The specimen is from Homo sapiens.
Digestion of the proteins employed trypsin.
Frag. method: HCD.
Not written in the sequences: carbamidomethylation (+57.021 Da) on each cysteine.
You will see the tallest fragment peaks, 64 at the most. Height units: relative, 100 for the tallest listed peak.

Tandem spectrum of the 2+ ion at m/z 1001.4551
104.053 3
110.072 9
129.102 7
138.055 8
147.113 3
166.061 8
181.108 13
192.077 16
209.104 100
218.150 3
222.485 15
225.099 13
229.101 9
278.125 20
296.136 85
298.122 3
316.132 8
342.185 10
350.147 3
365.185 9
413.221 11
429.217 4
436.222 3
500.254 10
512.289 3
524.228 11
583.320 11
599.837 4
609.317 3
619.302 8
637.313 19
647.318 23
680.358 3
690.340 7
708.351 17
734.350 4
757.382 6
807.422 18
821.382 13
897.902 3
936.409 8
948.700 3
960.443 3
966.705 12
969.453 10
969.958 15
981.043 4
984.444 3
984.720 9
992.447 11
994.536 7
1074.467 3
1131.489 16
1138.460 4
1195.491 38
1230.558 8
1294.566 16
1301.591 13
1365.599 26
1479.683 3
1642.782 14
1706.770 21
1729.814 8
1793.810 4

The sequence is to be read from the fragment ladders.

Precursor record: m/z 1001.4551 | charge 2+ | neutral mass 2000.896 Da.

y ions, from the C-terminus, starting at water plus a proton (19.018):
y1 147.113: +128.095 = K
y2 218.150: +71.037 = A
y3 365.185: +147.035 = M(+15.99)
y4 436.222: +71.037 = A
y6 647.318: +211.096 = a gap that could be N + P
y7 734.350: +87.032 = S
y8 821.382: +87.032 = S
y9 936.409: +115.027 = D
y11 1138.460: +202.051 = a gap that could be D + S
y12 1195.491: +57.031 = G
y13 1294.566: +99.075 = V
y14 1365.599: +71.033 = A
y ion 1706.770: +341.171 = a gap of unknown composition
y ion 1793.810: +87.040 = S
MH+ minus the last y ion: 208.09 = a gap that could be A + H

b series, read from the N-terminus, beginning at a proton (1.007):
b2 209.104: +208.097 = a gap that could be A + H
b3 296.136: +87.032 = S
b5 524.228: +228.092 = a gap that could be D + L/I, or E + V, or M + P, or N + N
b6 637.313: +113.085 = L/I
b7 708.351: +71.038 = A
b8 807.422: +99.071 = V

These singly charged ions give only part of the sequence: [gap 208.097]S[gap 228.092]LAVG[gap 202.051]DSS[gap 211.096]AM(+15.99)AK. L = Leu or Ile.

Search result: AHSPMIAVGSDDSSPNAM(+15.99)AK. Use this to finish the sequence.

AH accounts for the 208.097 gap (calc. 208.096).
PM accounts for the 228.092 gap (calc. 228.093).
SD accounts for the 202.051 gap (calc. 202.059).
PN accounts for the 211.096 gap (calc. 211.096).
Calculated mass 2000.893 Da; observed 2000.896 Da.

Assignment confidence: near certain
Matched peaks: Imm-M (104.05), Imm-H (110.07), y1-18 (129.10), y1 (147.11), a2 (181.11), b2 (209.10), y2 (218.15), int. HS (225.10), int. PM (229.10), b3-18 (278.13), b3 (296.14), int. SPM-18 (298.12), int. SPM (316.13), int. PMI (342.19), y3 (365.19), int. PMIA (413.22), int. SPMI (429.22), y4 (436.22), int. PMIAV (512.29), b5 (524.23), y6-64 (583.32), a6 (609.32), b6-18 (619.30), b6 (637.31), y6 (647.32), a7 (680.36), b7-18 (690.34), b7 (708.35), y7 (734.35), y8-64 (757.38), b8 (807.42), y8 (821.38), y9 (936.41), precursor-64(2+) (969.45), precursor-64(2+) M+1 (969.96), precursor-18(2+) (992.45), y11-64 (1074.47), y12-64 (1131.49), y11 (1138.46), y12 (1195.49), y13-64 (1230.56), y13 (1294.57), y14-64 (1301.59), y14 (1365.60), y17-64 (1642.78), y17 (1706.77), y18-64 (1729.81), y18 (1793.81)